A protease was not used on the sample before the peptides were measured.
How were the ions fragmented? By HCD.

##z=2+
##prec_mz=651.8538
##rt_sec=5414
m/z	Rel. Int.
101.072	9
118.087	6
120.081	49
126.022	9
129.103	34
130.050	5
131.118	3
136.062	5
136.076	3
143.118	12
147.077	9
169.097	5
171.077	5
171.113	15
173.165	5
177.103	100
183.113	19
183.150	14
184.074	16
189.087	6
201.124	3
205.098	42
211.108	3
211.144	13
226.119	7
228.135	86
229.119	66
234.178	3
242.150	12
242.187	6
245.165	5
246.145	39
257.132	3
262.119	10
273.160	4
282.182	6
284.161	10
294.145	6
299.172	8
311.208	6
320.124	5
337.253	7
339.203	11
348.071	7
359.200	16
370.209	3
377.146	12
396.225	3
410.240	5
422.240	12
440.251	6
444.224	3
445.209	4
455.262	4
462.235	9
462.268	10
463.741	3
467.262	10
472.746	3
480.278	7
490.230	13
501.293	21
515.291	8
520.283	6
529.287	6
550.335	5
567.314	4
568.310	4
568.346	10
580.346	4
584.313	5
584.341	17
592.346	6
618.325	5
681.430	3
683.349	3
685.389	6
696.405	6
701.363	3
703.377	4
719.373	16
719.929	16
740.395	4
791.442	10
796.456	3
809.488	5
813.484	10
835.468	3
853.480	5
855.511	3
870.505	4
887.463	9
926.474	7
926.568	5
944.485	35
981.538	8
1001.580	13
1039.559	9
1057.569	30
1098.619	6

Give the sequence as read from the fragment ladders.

With a charge of 2+, the precursor at m/z 651.8538 amounts to 1301.693 Da as a neutral molecule.

With water plus a proton (19.018) as the starting point, the y ladder from the C-terminus reads:
y1 118.087: +99.069 = V
y2 246.145: +128.058 = Q
y ion 584.341: +338.196 = a stretch of undetermined residues
y ion 685.389: +101.048 = T
y ion 813.484: +128.095 = K
y ion 926.568: +113.084 = L/I
y ion 1098.619: +172.051 = a gap, perhaps D + G
Last y ion to MH+: 204.08 = a gap, perhaps F + G

Stepping through the b ions from the N-terminus, beginning from a proton (1.007):
b2 205.098: +204.091 = a gap, perhaps F + G
b3 262.119: +57.021 = G
b4 377.146: +115.027 = D
b5 490.230: +113.084 = L/I
b6 618.325: +128.095 = K
b7 719.373: +101.048 = T
b9 887.463: +168.090 = a gap, perhaps A + P
b10 944.485: +57.022 = G
b11 1057.569: +113.084 = L/I
From the last b ion to the whole peptide (MH+ - H2O): 227.12 = a gap, perhaps A + R, or L/I + N, or Q + V

Reading, N- to C-terminus: [204.091 Da]GDLKT[168.090 Da]GLQV (unresolved stretches are given as masses). L stands for leucine or isoleucine, which have the same mass.

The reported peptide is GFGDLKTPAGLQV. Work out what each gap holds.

204.091: GF, 204.090 by calculation
168.090: PA, 168.090 by calculation
Its calculated mass is 1301.698 Da, and the precursor gives 1301.693.

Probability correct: 0.90
Assignments: 101.072 imm Q, 118.087 y_1, 120.081 imm F, 143.118 int. GL-CO, 169.097 int. PA, 171.113 int. GL, 177.103 a_2, 205.098 b_2, 226.119 int. PAG, 228.135 y_2-H2O, 229.119 y_2-NH3, 242.150 int. LQ, 242.187 int. LK, 246.145 y_2, 262.119 b_3, 299.172 int. GLQ, 320.124 int. FGD, 339.203 int. PAGL, 370.209 int. AGLQ, 377.146 b_4, 462.235 a_5, 463.741 b_10-H2O^2, 467.262 int. PAGLQ, 472.746 b_10^2, 490.230 b_5, 520.283 b_11-H2O^2, 529.287 b_11^2, 567.314 y_6-NH3, 584.313 b_12-H2O^2, 584.341 y_6, 618.325 b_6, 685.389 y_7, 701.363 b_7-H2O, 719.373 b_7, 796.456 y_8-NH3, 813.484 y_8, 887.463 b_9, 926.474 b_10-H2O, 926.568 y_9, 944.485 b_10, 1039.559 b_11-H2O, 1057.569 b_11, 1098.619 y_11